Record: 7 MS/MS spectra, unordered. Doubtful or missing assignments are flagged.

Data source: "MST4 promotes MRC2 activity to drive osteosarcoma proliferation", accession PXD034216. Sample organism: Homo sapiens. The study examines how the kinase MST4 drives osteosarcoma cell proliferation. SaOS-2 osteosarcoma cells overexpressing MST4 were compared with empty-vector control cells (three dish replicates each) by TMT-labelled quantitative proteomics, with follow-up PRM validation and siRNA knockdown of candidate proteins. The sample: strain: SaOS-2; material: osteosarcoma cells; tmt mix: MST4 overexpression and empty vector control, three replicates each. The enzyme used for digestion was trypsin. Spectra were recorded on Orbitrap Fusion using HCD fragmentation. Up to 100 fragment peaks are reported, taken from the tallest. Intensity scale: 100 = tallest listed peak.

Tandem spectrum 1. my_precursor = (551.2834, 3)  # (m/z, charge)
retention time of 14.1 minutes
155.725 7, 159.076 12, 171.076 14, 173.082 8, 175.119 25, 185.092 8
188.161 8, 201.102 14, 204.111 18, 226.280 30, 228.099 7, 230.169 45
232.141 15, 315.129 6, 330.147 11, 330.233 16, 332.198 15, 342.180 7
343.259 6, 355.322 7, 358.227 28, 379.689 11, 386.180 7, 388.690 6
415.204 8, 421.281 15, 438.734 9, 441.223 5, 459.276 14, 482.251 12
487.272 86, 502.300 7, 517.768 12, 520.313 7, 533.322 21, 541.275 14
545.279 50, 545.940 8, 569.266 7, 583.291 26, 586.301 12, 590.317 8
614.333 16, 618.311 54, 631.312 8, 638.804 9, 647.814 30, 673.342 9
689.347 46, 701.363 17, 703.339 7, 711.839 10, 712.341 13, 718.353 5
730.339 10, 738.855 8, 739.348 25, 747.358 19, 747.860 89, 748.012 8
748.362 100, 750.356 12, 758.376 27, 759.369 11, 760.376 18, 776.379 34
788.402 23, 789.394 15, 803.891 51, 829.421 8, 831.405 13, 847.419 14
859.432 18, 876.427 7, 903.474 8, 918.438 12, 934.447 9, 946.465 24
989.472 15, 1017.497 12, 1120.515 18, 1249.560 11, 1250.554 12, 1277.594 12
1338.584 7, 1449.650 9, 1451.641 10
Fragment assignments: y1+ (175.119) | y2+ (232.141) | y8++ (438.734) | y9++ (482.251) | y10++ (517.768) | y11++ (583.291) | y12++ (647.814) | b1+ (358.227) | b2+ (487.272) | b3+ (618.311) | b4+ (689.347) | b5+ (776.379) | b6+ (847.419) | b7+ (934.447) | y5-NH3+ (614.333) | y6-NH3+ (701.363) | y7-NH3+ (788.402) | y8-NH3+ (859.432) | y9-NH3+ (946.465) | y10-NH3+ (1017.497) | y12-NH3+ (1277.594) | y12-H2O++ (638.804) | b5-H2O+ (758.376) | a1+ (330.233) | a2+ (459.276) | a3+ (590.317) | p-H2O+++ (545.279) | AS internal (159.076) | tag ion (230.169)
Suggested sequence: [+229.1629]-QEMASASSSQR[+28.0313]GR (85%) / anything else (15%)
Share of listed intensity explained: 45%

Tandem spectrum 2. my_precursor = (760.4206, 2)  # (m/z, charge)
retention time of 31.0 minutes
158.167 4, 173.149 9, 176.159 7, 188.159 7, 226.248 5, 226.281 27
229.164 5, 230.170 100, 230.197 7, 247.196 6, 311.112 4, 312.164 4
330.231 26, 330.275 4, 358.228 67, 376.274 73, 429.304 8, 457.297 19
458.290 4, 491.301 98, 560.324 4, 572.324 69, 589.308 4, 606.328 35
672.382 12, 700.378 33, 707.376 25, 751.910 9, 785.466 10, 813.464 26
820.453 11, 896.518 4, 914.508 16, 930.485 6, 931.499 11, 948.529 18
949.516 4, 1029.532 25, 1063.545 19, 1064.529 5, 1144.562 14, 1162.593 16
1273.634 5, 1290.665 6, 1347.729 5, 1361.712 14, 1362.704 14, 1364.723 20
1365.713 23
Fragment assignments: y1+ (376.274) | y2+ (491.301) | y3+ (606.328) | y4+ (707.376) | y5+ (820.453) | y6+ (948.529) | y7+ (1063.545) | b1+ (358.228) | b2+ (457.297) | b3+ (572.324) | b4+ (700.378) | b5+ (813.464) | b6+ (914.508) | b7+ (1029.532) | b8+ (1144.562) | y3-NH3+ (589.308) | y6-NH3+ (931.499) | a1+ (330.231) | a2+ (429.304) | a4+ (672.382) | a5+ (785.466) | p-NH3++ (751.910) | tag ion (230.170)
Suggested sequence: [+229.1629]-QVDQLTN[+0.9840]DK[+229.1629] (99%)
Share of listed intensity explained: 77%
Protein match: Vimentin (VIM, P08670)
Species: Homo sapiens

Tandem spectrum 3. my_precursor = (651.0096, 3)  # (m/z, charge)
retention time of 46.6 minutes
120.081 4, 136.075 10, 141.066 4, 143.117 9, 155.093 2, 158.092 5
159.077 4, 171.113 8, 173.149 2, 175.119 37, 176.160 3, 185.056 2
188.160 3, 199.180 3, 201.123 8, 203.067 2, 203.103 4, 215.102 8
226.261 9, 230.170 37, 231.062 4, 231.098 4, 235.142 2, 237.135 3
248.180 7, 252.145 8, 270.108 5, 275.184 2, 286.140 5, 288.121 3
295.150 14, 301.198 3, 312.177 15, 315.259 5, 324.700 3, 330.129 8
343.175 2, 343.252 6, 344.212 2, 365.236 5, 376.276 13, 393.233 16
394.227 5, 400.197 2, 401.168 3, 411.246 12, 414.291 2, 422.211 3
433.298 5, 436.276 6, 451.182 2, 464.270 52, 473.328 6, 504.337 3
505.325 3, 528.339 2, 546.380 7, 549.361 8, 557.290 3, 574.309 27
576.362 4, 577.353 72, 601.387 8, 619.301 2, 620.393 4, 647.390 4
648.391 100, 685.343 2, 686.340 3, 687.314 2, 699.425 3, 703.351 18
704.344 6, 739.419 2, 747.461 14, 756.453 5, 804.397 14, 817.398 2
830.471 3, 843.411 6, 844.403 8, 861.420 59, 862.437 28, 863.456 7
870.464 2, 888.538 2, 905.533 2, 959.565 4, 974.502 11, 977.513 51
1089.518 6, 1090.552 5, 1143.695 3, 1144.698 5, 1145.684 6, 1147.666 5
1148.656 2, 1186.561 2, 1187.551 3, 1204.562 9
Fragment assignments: y1+ (175.119) | y2+ (312.177) | y3+ (411.246) | y4+ (574.309) | y5+ (703.351) | y6+ (804.397) | y7+ (861.420) | y8+ (974.502) | y10+ (1204.562) | b1+ (393.233) | b2+ (464.270) | b3+ (577.353) | b4+ (648.391) | b5+ (747.461) | b7+ (977.513) | y1-NH3+ (158.092) | y2-NH3+ (295.150) | y5-H2O+ (685.343) | y5-H2O++ (343.175) | y7-H2O+ (843.411) | y7-H2O++ (422.211) | a1+ (365.236) | a2+ (436.276) | a3+ (549.361) | a4+ (620.393) | GT-H2O internal (141.066) | AV-CO internal (143.117) | GT internal (159.077) | AV internal (171.113) | N[+0.9840]D-CO internal (203.067) | TE-CO internal (203.103) | VN[+0.9840] internal (215.102) | N[+0.9840]D internal (231.062) | TE internal (231.098) | VH internal (237.135) | GTE-H2O internal (270.108) | AVN[+0.9840] internal (286.140) | GTE internal (288.121) | VN[+0.9840]D internal (330.129) | YVH internal (400.197) | AVN[+0.9840]D internal (401.168) | GTEY internal (451.182) | imm Y (136.075) | tag ion (230.170)
Suggested sequence: [+229.1629]-YAIAVN[+0.9840]DLGTEYVHR (98%)
Share of listed intensity explained: 73%
Protein match: Glutaminase kidney isoform, mitochondrial (GLS, O94925)
Species: Homo sapiens

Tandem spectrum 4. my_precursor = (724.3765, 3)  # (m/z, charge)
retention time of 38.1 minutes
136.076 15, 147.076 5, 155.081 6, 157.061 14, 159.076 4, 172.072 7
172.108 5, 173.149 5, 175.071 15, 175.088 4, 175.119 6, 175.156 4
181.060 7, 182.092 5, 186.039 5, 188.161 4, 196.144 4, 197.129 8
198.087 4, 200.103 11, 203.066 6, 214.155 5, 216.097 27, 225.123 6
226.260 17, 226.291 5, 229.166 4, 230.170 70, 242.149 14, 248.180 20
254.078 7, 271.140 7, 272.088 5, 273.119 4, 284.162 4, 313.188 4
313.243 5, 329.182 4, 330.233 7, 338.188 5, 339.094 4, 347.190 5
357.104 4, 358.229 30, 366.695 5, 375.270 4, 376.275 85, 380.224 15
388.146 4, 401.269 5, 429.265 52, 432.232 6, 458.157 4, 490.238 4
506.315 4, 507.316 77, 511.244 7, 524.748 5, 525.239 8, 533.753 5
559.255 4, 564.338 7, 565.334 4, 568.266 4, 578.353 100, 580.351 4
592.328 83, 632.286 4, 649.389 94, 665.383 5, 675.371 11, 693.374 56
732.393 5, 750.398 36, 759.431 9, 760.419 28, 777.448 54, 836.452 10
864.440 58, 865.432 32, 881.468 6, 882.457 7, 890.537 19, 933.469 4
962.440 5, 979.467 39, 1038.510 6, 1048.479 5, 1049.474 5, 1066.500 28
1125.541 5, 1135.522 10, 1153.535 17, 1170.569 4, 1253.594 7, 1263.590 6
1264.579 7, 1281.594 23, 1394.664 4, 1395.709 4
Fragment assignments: y1+ (376.275) | y2+ (507.316) | y3+ (578.353) | y4+ (649.389) | y5+ (777.448) | y6+ (890.537) | b1+ (358.229) | b2+ (429.265) | b3+ (592.328) | b4+ (693.374) | b5+ (750.398) | b6+ (864.440) | b7+ (979.467) | b8+ (1066.500) | b9+ (1153.535) | b10+ (1281.594) | b11+ (1394.664) | y5-NH3+ (760.419) | b4-H2O+ (675.371) | b5-H2O+ (732.393) | b7-NH3+ (962.440) | b8-NH3+ (1049.474) | b9-H2O+ (1135.522) | b10-H2O+ (1263.590) | a1+ (330.233) | a2+ (401.269) | a3+ (564.338) | a4+ (665.383) | a8+ (1038.510) | a9+ (1125.541) | a10+ (1253.594) | SS-CO internal (147.076) | SS-H2O internal (157.061) | TG internal (159.076) | GN internal (172.072) | QA-CO internal (172.108) | SS internal (175.071) | SQ-H2O internal (198.087) | QA internal (200.103) | N[+0.9840]S internal (203.066) | QI-CO internal (214.155) | SQ internal (216.097) | QI internal (242.149) | QAA internal (271.140) | TGN internal (273.119) | IQA internal (313.188) | SQI internal (329.182) | TGNN[+0.9840] internal (388.146) | imm Y (136.076) | tag ion (230.170)
Suggested sequence: [+229.1629]-QAYTGNN[+0.9840]SSQIQAAMK[+229.1629] (75%) / [+229.1629]-QAYTGN[+0.9840]NSSQIQAAMK[+229.1629] (25%)
Protein match: Mitochondrial import receptor subunit TOM70 (TOMM70, O94826)
Species: Homo sapiens

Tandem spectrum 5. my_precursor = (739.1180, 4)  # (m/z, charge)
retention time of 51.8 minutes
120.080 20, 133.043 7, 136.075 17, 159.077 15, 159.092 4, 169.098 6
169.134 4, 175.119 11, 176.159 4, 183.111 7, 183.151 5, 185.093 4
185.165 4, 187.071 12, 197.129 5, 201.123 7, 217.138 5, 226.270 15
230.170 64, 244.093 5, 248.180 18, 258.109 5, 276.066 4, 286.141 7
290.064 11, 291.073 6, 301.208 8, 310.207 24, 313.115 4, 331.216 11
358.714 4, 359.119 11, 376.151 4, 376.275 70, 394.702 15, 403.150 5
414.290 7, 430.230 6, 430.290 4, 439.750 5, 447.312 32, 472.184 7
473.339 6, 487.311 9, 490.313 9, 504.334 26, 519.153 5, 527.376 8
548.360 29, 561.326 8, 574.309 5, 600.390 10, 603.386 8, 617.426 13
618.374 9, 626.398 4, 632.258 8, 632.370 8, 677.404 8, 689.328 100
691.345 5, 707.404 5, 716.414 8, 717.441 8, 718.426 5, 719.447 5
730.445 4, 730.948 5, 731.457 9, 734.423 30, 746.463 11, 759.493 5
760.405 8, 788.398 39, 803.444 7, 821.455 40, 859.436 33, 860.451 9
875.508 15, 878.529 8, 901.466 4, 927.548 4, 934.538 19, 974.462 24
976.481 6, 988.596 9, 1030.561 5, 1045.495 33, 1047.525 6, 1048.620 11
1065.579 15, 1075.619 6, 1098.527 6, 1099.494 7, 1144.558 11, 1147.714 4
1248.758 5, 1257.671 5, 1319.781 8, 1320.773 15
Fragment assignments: y1+ (376.275) | y2+ (447.312) | y3+ (548.360) | y4+ (677.404) | y5+ (734.423) | y6+ (821.455) | y7+ (934.538) | y8+ (1065.579) | b1+ (301.208) | b5+ (689.328) | b6+ (788.398) | b7+ (859.436) | b8+ (974.462) | b9+ (1045.495) | b10+ (1144.558) | y2-NH3+ (430.290) | y5-H2O+ (716.414) | y5-H2O++ (358.714) | y6-H2O+ (803.444) | a6+ (760.405) | EG-CO internal (159.077) | LS-H2O internal (183.111) | EG internal (187.071) | LS internal (201.123) | DGA internal (244.093) | AN[+0.9840]A internal (258.109) | DC[+57.0215] internal (276.066) | DVA internal (286.141) | DGAD internal (359.119) | imm C(cam) (133.043) | tag ion (230.170)
Suggested sequence: [+229.1629]-AEGSDVAN[+0.9840]AVLDGADC[+57.0215]IMLSGETAK[+229.1629] (99%)
Share of listed intensity explained: 54%
Protein match: Pyruvate kinase PKM (PKM, P14618)
Species: Homo sapiens

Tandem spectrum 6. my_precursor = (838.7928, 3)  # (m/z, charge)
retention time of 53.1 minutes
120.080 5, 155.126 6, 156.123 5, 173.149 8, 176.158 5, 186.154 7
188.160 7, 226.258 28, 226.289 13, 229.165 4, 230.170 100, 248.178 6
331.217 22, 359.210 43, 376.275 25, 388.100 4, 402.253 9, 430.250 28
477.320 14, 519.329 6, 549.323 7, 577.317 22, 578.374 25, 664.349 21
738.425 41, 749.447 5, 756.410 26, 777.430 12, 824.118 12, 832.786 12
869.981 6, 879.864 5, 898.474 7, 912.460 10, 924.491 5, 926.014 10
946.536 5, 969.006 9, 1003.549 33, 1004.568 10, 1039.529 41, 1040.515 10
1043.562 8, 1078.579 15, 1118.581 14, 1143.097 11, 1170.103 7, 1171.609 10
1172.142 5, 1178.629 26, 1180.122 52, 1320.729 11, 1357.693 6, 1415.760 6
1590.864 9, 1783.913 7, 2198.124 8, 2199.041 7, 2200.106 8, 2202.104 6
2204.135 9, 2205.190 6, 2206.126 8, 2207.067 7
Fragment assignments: y1+ (376.275) | y2+ (477.320) | y3+ (578.374) | y7+ (946.536) | y8+ (1003.549) | y9+ (1118.581) | y10++ (738.425) | y11+ (1590.864) | y13++ (926.014) | y16++ (1078.579) | b1+ (359.210) | b2+ (430.250) | b3+ (577.317) | b4+ (664.349) | b5+ (777.430) | b6+ (924.491) | b7+ (1039.529) | b9++ (756.410) | b13++ (912.460) | b14++ (969.006) | a1+ (331.217) | a2+ (402.253) | a3+ (549.323) | p-H2O+++ (832.786) | imm F (120.080) | tag ion (230.170)
Suggested sequence: [+229.1629]-EAFSLFDK[+229.1629]DGDGT[-18.0106]ITTK[+229.1629] (65%) / [+229.1629]-EAFSLFDK[+229.1629]DGD[-18.0106]GTITTK[+229.1629] (25%)
Protein match: Calmodulin-1 (CALM1, P0DP23)
Species: Homo sapiens

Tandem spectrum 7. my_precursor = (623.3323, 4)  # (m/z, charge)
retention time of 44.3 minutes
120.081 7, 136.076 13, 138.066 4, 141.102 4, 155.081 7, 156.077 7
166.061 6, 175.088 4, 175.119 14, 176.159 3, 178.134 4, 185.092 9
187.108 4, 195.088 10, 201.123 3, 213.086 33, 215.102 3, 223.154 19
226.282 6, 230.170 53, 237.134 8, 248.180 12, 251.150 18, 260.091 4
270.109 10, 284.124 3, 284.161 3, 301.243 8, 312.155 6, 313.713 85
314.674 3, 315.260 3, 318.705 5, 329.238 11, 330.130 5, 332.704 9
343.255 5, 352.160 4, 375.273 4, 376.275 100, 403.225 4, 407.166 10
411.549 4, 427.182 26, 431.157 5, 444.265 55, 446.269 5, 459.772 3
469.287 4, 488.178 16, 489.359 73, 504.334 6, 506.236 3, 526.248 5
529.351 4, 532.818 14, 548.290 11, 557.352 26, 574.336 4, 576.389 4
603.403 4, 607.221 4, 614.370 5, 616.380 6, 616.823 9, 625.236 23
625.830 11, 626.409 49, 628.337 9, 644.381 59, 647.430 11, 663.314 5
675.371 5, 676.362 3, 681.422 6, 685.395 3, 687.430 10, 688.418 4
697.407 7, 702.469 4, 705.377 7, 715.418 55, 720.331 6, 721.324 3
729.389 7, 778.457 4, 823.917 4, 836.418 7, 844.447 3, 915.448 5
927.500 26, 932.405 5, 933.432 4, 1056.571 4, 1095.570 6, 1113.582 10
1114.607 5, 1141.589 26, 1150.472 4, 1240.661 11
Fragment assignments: y1+ (376.275) | y2+ (489.359) | y3+ (626.409) | y3++ (313.713) | y6+ (1056.571) | y7+ (1113.582) | y8++ (625.830) | y9++ (675.371) | b1+ (329.238) | b2+ (444.265) | b3+ (557.352) | b4+ (644.381) | b5+ (715.418) | b7+ (927.500) | b9+ (1141.589) | b10+ (1240.661) | b14++ (823.917) | y7-H2O+ (1095.570) | y7-H2O++ (548.290) | y8-H2O++ (616.823) | y14-NH3++ (915.448) | b5-H2O+ (697.407) | a1+ (301.243) | a3+ (529.351) | GP internal (155.081) | PD-CO internal (185.092) | DV-CO internal (187.108) | HG internal (195.088) | IS internal (201.123) | PD internal (213.086) | DV internal (215.102) | HL-CO internal (223.154) | VH internal (237.134) | HL internal (251.150) | GPD internal (270.109) | APD internal (284.124) | PDV internal (312.155) | DVD internal (330.130) | DVH internal (352.160) | HGPD internal (407.166) | PDVD internal (427.182) | PDW[+31.9898] internal (431.157) | GPDW[+31.9898] internal (488.178) | PDVDV internal (526.248) | PDVDVH internal (663.314) | tag ion (230.170)
Suggested sequence: [+229.1629]-VDISAPDVDVHGPDW[+31.9898]HLK[+229.1629] (90%)
Share of listed intensity explained: 74%
Protein match: Neuroblast differentiation-associated protein AHNAK (AHNAK, Q09666)
Species: Homo sapiens